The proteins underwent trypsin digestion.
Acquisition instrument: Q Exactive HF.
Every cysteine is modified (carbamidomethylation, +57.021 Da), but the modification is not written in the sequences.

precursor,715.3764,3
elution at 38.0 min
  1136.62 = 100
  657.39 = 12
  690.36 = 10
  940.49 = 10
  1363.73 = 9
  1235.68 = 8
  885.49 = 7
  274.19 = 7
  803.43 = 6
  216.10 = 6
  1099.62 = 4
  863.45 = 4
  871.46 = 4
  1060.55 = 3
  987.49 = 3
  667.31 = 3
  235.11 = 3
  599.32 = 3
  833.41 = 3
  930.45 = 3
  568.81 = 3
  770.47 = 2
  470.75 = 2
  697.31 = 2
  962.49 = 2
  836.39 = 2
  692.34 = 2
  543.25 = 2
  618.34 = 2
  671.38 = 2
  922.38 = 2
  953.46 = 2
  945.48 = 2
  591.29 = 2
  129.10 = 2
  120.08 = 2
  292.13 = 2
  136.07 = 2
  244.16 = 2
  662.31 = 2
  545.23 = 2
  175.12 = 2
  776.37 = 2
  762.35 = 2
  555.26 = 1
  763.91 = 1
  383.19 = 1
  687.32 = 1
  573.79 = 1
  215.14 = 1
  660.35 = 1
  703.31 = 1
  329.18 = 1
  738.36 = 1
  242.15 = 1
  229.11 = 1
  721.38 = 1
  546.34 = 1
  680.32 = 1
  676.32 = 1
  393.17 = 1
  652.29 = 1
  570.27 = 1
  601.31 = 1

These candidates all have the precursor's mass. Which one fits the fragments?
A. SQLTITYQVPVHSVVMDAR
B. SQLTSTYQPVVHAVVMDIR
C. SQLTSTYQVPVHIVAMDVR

The answer is C. A count of matched b and y ions gives 5 for A, 11 for B and 15 for C.

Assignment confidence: 0.99
Interpreted peaks: y10+ (1136.62), y6+ (690.36), y8+ (940.49), y12+ (1363.73), y11+ (1235.68), y2+ (274.19), y7+ (803.43), b2+ (216.10), y10++ (568.81), y8++ (470.75), y11++ (618.34), y5+ (591.29), int. YQ (292.13), immonium Y (136.07), y1+ (175.12), y13++ (763.91), int. LT (215.14), b3+ (329.18), int. QL (242.15), int. PVHIV (546.34), int. TYQ (393.17)